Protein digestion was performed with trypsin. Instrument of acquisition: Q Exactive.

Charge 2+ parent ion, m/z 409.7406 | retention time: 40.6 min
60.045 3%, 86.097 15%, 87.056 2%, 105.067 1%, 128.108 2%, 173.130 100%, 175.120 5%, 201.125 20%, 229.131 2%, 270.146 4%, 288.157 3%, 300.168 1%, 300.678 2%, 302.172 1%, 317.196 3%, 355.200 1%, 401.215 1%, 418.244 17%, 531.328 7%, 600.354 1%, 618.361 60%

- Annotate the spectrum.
  a1 60.05
immonium L/I 86.10
a2 173.13
y1 175.12
b2 201.13
y2-NH3 229.13
b3-H2O 270.15
b3 288.16
y3-NH3 300.17
y6-H2O(2+) 300.68
int(SIT) 302.17
y3 317.20
y4-NH3 401.22
y4 418.24
y5 531.33
y6-H2O 600.35
y6 618.36

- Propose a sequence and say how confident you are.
  SISITAAR
Confidence in the match: 99%

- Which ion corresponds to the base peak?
  The signal at m/z 173.130 is annotated a2: the first 2 residues (SI), charge 1+, minus CO.